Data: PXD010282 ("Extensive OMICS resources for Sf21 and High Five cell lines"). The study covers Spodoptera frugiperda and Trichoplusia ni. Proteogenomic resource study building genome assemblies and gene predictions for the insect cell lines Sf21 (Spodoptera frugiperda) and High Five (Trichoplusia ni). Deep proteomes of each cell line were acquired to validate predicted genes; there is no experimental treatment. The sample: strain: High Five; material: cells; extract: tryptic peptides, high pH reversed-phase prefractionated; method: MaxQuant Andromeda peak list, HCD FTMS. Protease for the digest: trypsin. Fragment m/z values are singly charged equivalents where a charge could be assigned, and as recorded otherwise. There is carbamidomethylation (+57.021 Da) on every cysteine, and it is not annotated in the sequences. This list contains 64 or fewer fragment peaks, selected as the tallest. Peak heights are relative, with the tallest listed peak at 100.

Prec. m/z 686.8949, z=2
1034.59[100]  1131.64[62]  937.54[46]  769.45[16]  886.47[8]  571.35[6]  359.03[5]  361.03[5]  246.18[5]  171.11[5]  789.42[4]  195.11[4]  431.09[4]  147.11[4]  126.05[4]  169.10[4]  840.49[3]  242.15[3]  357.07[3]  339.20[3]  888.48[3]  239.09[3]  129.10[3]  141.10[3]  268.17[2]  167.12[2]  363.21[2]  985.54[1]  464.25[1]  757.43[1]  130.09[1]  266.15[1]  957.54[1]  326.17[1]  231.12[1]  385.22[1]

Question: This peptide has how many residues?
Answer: It contains 14 residues.

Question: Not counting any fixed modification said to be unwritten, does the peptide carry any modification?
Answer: Modifications to report: none.

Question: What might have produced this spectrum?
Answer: LGAPPPAPTPVEVK - high, 99%

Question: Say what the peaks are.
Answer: y_10 (1034.59), y_11 (1131.64), y_9 (937.54), y_7 (769.45), y_5 (571.35), y_2 (246.18), b_2 (171.11), int PP (195.11), y_1 (147.11), int AP (169.10), y_8 (840.49), b_3 (242.15), b_4 (339.20), y_1-H2O (129.10), int AP-CO (141.10), int PP-CO (167.12), int APPP (363.21), int PPAPT (464.25), y_1-NH3 (130.09), int APP (266.15), int PVE (326.17), y_7++ (385.22)

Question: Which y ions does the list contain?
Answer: y1, y2, y5, y7, y8, y9, y10 and y11.

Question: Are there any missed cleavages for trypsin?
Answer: None present.

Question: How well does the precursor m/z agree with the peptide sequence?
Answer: The expected m/z is 686.8954, making the error -0.7 ppm.

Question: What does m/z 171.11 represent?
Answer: The peak at m/z 171.11 belongs to b_2, i.e. the first 2 residues (LG), charge 1+.